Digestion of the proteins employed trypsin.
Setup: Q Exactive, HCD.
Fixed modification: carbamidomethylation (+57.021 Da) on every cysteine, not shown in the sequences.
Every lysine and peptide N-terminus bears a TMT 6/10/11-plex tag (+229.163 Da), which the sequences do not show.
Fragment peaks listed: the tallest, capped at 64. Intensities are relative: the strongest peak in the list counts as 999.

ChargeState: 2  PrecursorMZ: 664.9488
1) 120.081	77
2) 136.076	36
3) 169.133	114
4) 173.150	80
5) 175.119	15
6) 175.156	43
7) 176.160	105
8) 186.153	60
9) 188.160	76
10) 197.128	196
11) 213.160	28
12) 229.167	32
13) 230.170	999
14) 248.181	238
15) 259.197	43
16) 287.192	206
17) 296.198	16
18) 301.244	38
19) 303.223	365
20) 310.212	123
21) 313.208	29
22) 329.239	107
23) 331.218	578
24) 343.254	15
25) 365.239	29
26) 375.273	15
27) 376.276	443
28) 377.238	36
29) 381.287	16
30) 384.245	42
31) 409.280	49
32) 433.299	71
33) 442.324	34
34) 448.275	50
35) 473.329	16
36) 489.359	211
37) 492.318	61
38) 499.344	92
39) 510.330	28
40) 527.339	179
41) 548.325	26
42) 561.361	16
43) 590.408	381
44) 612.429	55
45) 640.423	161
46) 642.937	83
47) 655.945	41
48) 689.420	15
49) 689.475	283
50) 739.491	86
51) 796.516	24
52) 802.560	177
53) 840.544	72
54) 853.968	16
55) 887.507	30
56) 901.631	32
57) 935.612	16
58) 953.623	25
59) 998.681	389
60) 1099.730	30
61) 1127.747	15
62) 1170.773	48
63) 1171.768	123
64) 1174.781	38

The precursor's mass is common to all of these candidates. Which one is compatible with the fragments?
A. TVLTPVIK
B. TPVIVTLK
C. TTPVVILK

The answer is B, TPVIVTLK.

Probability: 0.99
Matched peaks:
y1 +K 376.276
y2 +L 489.359
y3 +T 590.408
y4 +V 689.475
y5 +I 802.560
y6 +V 901.631
y7 +P 998.681
b1 +T 331.218
b3 +PV 527.339
b4 +I 640.423
b5 +V 739.491
b6 +T 840.544
b7 +L 953.623
b7-H2O 935.612
a1 303.223
a3 499.344
a4 612.429
precursor-H2O++ 655.945
internal PV-CO 169.133
internal PV 197.128
internal VI 213.160
internal PVI 310.212
internal PVIV 409.280
internal PVIVT 510.330
cleaved tag 230.170